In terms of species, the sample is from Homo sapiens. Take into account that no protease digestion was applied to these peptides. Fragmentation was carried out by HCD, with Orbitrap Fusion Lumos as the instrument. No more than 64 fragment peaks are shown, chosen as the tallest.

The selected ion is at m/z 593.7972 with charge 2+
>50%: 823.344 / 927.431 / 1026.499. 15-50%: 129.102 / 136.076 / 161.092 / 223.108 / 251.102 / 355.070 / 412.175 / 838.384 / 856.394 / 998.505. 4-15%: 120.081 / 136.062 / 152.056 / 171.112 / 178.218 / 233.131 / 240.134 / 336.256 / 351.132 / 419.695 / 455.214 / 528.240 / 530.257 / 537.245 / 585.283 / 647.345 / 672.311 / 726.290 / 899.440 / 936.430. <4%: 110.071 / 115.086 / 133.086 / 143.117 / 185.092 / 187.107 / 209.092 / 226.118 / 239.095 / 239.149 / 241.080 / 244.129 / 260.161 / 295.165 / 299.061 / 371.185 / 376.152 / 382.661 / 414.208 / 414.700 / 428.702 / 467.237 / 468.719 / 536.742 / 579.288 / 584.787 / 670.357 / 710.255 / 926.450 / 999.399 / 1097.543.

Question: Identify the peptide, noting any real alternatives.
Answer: (-17.03)-QPYGRSPSAVAA
Posterior probability: 0.99

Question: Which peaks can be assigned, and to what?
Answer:
136.076 imm(Y)
143.117 internal AV-CO
161.092 y2+
171.112 internal AV
185.092 internal SP
209.092 b2+
260.161 y3+
419.695 b8-H2O++
428.702 b8++
455.214 b9-H2O++
584.787 p-H2O++
585.283 b5+
672.311 b6+
838.384 b8-H2O+
856.394 b8+
899.440 a9+
927.431 b9+
998.505 a10+
1026.499 b10+
1097.543 b11+

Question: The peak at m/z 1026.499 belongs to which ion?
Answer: Identity of m/z 1026.499: b10+ - the first 10 residues (QPYGRSPSAV), charge 1+.